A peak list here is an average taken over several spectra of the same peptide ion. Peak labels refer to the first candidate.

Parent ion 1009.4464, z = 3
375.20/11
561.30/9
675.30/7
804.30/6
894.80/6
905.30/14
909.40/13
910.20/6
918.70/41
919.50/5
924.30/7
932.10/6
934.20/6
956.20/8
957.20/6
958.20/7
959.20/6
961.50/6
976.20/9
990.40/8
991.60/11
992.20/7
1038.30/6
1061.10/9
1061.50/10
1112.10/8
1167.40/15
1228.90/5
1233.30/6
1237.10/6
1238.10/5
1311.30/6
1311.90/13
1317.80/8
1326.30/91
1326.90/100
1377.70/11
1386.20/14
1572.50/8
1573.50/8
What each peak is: 375.20 -> y(3) | 561.30 -> y(4) | 675.30 -> y(5) | 804.30 -> y(6) | 894.80 -> b(16) 2+ | 905.30 -> y(7) | 909.40 -> b(9) | 976.20 -> y(8) | 1038.30 -> b(10) | 1061.50 -> b(19) 2+ | 1112.10 -> b(20) 2+ | 1167.40 -> b(21)-H2O 2+ | 1317.80 -> b(23)-H2O 2+ | 1326.90 -> b(23) 2+ | 1386.20 -> y(23) 2+
Suggested sequence: AALPSLENLEDDDEFEDFATENWPMK 0.90
Modified residues: none
Calculated monoisotopic mass: 3025.3175 Da
Intensity explained: 44%
Cleavages seen: 10 of 25
Protein's organism: Schizosaccharomyces pombe

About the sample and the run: Source species: Schizosaccharomyces pombe. Note that fragmentation was by CID. Fragment m/z values are accurate only to about 0.5.